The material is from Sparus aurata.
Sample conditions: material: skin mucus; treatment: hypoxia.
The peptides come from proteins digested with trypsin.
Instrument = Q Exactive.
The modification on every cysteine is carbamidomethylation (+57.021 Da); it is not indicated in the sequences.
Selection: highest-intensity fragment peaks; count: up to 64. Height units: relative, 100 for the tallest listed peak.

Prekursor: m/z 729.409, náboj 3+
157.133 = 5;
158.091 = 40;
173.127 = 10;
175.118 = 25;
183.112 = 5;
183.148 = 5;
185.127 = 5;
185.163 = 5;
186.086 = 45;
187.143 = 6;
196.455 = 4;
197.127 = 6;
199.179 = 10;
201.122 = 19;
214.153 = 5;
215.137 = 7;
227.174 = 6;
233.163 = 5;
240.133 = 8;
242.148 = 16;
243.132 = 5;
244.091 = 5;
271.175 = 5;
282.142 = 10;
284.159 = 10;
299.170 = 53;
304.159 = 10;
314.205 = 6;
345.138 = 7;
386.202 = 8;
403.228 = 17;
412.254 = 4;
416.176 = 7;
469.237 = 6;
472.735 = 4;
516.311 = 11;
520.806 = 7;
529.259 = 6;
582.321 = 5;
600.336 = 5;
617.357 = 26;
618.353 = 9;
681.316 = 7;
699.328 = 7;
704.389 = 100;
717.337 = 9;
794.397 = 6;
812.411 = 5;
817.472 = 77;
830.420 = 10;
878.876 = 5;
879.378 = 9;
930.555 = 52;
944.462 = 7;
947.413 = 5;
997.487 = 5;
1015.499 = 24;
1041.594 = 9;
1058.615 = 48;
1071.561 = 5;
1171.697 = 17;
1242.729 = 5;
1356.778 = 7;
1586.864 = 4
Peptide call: NAISTLTENALQLISTLVER, 0.99
Molecular formula: C94H164N26O33
Explained intensity: 87%
Protein's organism: Sparus aurata
Order taken from the database: N1-A2, T5-L6, T7-E8
Peak annotations:
157.133 = 5 (int(AI-CO));
158.091 = 40 (a2);
173.127 = 10 (int(IS-CO));
175.118 = 25 (y1);
183.112 = 5 (int(IS-H2O));
183.148 = 5 (none);
185.127 = 5 (int(AI));
185.163 = 5 (none);
186.086 = 45 (b2);
187.143 = 6 (int(TL-CO));
196.455 = 4 (none);
197.127 = 6 (int(TL-H2O));
199.179 = 10 (int(LI-CO));
201.122 = 19 (int(IS));
214.153 = 5 (int(LQ-CO));
215.137 = 7 (int(TL));
227.174 = 6 (int(LI));
233.163 = 5 (none);
240.133 = 8 (none);
242.148 = 16 (int(LQ));
243.132 = 5 (none);
244.091 = 5 (int(EN));
271.175 = 5 (a3);
282.142 = 10 (b3-NH3);
284.159 = 10 (none);
299.170 = 53 (b3);
304.159 = 10 (y2);
314.205 = 6 (int(LIS));
345.138 = 7 (int(TEN));
386.202 = 8 (b4);
403.228 = 17 (y3);
412.254 = 4 (none);
416.176 = 7 (int(TENA));
469.237 = 6 (b5-H2O);
472.735 = 4 (none);
516.311 = 11 (y4);
520.806 = 7 (y9-H2O++);
529.259 = 6 (none);
582.321 = 5 (b6-H2O);
600.336 = 5 (b6);
617.357 = 26 (y5);
618.353 = 9 (none);
681.316 = 7 (none);
699.328 = 7 (none);
704.389 = 100 (y6);
717.337 = 9 (none);
794.397 = 6 (none);
812.411 = 5 (b8-H2O);
817.472 = 77 (y7);
830.420 = 10 (b8);
878.876 = 5 (none);
879.378 = 9 (none);
930.555 = 52 (y8);
944.462 = 7 (b9);
947.413 = 5 (none);
997.487 = 5 (b10-H2O);
1015.499 = 24 (b10);
1041.594 = 9 (y9-NH3);
1058.615 = 48 (y9);
1071.561 = 5 (none);
1171.697 = 17 (y10);
1242.729 = 5 (y11);
1356.778 = 7 (y12);
1586.864 = 4 (y14)